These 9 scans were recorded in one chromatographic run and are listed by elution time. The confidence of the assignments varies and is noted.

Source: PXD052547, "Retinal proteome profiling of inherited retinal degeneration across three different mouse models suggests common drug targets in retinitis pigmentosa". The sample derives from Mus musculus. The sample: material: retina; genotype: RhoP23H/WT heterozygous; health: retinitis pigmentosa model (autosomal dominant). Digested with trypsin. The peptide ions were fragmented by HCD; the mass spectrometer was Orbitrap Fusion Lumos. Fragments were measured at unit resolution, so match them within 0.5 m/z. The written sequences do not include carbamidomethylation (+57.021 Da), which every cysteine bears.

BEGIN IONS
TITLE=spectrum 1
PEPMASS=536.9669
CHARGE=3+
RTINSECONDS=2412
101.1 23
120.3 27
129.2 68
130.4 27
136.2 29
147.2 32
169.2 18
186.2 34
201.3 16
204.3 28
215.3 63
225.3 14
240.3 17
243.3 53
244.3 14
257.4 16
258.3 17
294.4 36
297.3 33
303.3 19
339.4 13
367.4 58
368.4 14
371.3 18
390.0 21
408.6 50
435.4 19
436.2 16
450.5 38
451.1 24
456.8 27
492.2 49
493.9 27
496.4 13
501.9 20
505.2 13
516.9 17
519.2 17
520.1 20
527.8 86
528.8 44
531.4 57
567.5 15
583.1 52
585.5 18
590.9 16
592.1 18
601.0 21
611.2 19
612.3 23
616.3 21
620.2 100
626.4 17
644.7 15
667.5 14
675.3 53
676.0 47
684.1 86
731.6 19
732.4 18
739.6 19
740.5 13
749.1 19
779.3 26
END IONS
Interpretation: EALGKLKQFDAYPK with an M+1 precursor (prob. 95%)
Modified residues: none
Peak annotations: y1+ +K 147.2, y3++ +YP 204.3, y5++ +DA 297.3, b6+ 612.3, immonium Y 136.2

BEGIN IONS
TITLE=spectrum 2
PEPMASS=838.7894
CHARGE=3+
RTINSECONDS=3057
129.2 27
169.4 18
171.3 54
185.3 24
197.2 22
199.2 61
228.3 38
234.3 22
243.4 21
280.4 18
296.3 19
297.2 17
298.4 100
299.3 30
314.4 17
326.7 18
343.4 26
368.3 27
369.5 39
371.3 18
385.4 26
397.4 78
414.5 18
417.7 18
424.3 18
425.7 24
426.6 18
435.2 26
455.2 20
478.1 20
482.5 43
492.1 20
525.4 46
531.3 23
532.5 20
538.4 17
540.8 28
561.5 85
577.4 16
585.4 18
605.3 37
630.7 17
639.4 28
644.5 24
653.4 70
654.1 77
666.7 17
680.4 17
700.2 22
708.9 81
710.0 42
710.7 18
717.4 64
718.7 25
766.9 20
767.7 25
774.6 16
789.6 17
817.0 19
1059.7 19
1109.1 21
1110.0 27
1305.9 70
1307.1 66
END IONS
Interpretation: TPVVQNAASIVQPSPAHVGQQGLSK with an M+1 precursor (prob. 85%) or something else (prob. 15%)
Modified residues: none
Peak annotations: y2+ +SK 234.3, y7+ 717.4, y11++ 561.5, y22++ 1109.1, b2+ +TP 199.2, b3+ +V 298.4, b4+ +V 397.4, b5+ +Q 525.4, b6+ +N 639.4, y1-H2O+ 129.2, a2+ 171.3, b13-H2O++ or y13-H2O++ 644.5, y13++ or b13++ 653.4, y13+ or b13+ 1305.9

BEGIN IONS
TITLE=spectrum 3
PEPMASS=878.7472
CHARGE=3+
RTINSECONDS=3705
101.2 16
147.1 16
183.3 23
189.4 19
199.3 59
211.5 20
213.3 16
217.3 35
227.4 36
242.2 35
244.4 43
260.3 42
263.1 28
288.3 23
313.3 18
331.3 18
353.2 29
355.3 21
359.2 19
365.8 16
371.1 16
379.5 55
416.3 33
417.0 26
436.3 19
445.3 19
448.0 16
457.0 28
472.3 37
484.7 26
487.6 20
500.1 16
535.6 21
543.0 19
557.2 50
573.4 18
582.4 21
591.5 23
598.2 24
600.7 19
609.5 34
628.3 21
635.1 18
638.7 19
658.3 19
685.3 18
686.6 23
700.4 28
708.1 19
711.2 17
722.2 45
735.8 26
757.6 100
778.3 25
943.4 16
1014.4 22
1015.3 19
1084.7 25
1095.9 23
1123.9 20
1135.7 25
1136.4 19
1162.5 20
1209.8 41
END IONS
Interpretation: SEM[Oxidation]DETQIQLAGDDVDLPEDLRK with an M+1 precursor (prob. 80%) or something else (prob. 20%)
Peak annotations: y1+ +K 147.1, y3+ +LR 416.3, y6+ +PED 757.6, y6++ 379.5, y9+ +VDL 1084.7, y9++ 543.0, y10++ +D 600.7, y11++ +D 658.3, y12++ +G 686.6, y13++ +A 722.2, y20++ 1135.7, b2+ +SE 217.3

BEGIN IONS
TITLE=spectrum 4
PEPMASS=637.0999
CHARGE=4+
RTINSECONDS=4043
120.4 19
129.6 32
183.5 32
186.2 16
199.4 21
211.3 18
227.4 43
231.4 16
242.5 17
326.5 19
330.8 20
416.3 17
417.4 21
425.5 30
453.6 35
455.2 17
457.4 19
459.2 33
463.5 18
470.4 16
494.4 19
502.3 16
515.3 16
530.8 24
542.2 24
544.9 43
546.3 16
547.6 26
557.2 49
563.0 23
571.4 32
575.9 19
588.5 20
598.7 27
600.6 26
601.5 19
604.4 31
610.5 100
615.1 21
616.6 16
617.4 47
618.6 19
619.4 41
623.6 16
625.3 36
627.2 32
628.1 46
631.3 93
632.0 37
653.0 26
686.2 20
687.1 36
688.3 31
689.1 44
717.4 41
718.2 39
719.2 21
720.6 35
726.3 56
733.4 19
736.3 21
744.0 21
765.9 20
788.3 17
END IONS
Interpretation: KIQFTVPLLEPHLDPEAAEQIR with an M+1 precursor (prob. 65%) or KIQ[Deamidated]FTVPLLEPHLDPEAAEQIR (prob. 10%) or KIQFTVPLLEPHLDPEAAEQ[Deamidated]IR (prob. 10%) or something else (prob. 15%)
Peak annotations, taking the likeliest candidate: y3+ +QIR 416.3, y6+ +AAE 687.1, y12+++ 459.2, y13+++ +E 502.3, b6+ 717.4, y4+ or b14+++ 544.9

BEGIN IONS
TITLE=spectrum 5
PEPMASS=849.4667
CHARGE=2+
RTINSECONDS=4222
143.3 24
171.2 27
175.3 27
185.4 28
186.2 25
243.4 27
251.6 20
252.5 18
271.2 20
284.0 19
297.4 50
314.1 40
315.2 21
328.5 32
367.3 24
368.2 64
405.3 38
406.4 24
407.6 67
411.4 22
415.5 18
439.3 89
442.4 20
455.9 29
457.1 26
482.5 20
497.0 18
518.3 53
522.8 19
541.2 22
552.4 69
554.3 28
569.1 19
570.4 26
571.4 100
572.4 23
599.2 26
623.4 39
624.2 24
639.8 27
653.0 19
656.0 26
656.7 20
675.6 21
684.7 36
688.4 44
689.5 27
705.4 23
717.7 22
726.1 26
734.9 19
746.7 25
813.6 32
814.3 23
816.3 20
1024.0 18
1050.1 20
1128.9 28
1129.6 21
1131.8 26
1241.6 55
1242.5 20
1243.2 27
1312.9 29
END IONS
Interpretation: QGQAALAQLQAVLTER with an M+1 precursor (prob. 60%) or Q[Deamidated]GQAALAQLQAVLTER (prob. 20%) or QGQAALAQ[Deamidated]LQAVLTER (prob. 5%) or something else (prob. 15%)
Peak annotations, taking the likeliest candidate: y1+ +R 175.3, y3+ +TE 405.3, y4+ +L 518.3, y6+ +AV 688.4, y7+ +Q 816.3, y10+ +AQL 1128.9, y11+ +L 1241.6, y12+ +A 1312.9, b3+ +QGQ 314.1, b6+ +AAL 569.1, b4-H2O+ 367.3, b4-NH3+ 368.2, b5-NH3+ 439.3, b6-NH3+ 552.4, b7-NH3+ 623.4, a6+ 541.2, y11+ 13C 1242.5

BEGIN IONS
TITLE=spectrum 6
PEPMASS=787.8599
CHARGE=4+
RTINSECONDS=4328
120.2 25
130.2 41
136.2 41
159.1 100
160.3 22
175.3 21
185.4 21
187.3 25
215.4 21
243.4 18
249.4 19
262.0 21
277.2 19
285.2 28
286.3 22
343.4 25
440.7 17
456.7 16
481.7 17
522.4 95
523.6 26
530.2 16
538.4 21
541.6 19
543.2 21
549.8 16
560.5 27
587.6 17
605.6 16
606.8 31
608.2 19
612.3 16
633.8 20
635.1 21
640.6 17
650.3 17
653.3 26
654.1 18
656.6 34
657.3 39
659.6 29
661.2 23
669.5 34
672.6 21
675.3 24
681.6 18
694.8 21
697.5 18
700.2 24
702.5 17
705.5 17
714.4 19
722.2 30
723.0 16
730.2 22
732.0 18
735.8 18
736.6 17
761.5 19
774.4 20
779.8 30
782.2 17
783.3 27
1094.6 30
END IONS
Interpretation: FHFSEIHSLNVM[Oxidation]EGCWVLYEMPSYR with an M+1 precursor (prob. 90%) or FHFSEIHSLNVMEGCWVLYEM[Oxidation]PSYR with an M+1 precursor (prob. 5%)
Same sequence; the site is what is uncertain.
Modified residues: oxidation on M12
Peak annotations, taking the likeliest candidate: y1+ +R 175.3, y4+ +PSY 522.4, y5+ +M 653.3, y6+ +E 782.2, y10++ 672.6, b2+ +FH 285.2, b6+ 761.5, b10++ 606.8, b11++ +V 656.6, b12++ +M[Oxidation] 730.2, b13+++ or y8++ 530.2, parent-H2O++++ 783.3, immonium F 120.2, immonium Y 136.2, immonium W 159.1

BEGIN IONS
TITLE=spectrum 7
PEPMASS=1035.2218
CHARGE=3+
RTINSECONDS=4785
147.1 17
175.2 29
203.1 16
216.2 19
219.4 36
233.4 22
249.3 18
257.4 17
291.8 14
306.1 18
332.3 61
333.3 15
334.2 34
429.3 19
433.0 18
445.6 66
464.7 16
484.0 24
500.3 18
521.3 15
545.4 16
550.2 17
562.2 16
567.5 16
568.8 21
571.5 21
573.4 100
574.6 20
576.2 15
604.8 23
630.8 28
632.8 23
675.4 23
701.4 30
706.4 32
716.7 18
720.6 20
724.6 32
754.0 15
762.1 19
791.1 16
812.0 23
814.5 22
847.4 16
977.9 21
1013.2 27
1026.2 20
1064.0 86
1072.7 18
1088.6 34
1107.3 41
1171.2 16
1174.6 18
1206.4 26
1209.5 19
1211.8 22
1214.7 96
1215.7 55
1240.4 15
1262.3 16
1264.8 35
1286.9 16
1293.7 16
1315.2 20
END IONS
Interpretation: AFLLMVSQYQQPQENEVAVLLKPISEK with an M+1 precursor (prob. 75%) or something else (prob. 25%)
Peak annotations: y1+ +K 147.1, y5+ 573.4, y6+ +K 701.4, y7+ +L 814.5, y13++ 720.6, y19++ 1107.3, y20++ +Q 1171.2, y21++ +S 1214.7, b2+ +AF 219.4, b3+ +L 332.3, b4+ +L 445.6, b5+ +M 576.2, b6+ +V 675.4, b19++ 1088.6, y5+ 13C 574.6

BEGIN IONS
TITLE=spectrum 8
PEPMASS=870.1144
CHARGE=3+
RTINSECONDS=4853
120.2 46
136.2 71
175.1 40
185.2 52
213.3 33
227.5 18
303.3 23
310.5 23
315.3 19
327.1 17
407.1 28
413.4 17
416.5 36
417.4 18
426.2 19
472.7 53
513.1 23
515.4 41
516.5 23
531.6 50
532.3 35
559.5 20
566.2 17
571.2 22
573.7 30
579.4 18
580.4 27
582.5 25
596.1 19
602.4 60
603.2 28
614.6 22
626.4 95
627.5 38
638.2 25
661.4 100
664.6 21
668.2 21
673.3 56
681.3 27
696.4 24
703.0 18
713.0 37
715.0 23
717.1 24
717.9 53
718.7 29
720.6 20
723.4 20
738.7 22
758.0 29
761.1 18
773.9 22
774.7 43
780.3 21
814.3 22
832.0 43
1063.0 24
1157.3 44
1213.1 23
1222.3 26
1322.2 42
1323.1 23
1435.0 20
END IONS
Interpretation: IVVQGEPGDDFYIITEGTASVLQR with an M+1 precursor (prob. 80%) or something else (prob. 20%)
Peak annotations: y1+ +R 175.1, y2+ +Q 303.3, y4+ +VL 515.4, y5+ +S 602.4, y6+ +A 673.3, y10++ 531.6, b2+ +IV 213.3, b6+ 626.4, b7+ +P 723.4, b8+ +G 780.3, b11+ +DDF 1157.3, b14++ +YII 773.9, a2+ 185.2, y3+ or y8++ 416.5, y13-H2O++ or b13++ 717.1, immonium F 120.2, immonium Y 136.2, y5+ 13C 603.2, b6+ 13C 627.5

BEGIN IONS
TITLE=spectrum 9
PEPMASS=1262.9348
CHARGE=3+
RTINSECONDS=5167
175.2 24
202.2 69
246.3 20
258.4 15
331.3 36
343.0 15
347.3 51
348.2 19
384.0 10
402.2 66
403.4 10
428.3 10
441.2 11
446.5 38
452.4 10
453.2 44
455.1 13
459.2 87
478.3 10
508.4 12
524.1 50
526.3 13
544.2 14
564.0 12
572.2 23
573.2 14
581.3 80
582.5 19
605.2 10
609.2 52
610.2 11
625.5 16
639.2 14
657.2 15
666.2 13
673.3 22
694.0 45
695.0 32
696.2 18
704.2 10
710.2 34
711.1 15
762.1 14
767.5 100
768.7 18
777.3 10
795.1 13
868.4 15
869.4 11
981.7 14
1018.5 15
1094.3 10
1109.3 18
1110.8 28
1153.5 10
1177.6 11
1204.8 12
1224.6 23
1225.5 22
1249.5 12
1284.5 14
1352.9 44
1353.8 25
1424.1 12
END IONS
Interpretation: no peptide assigned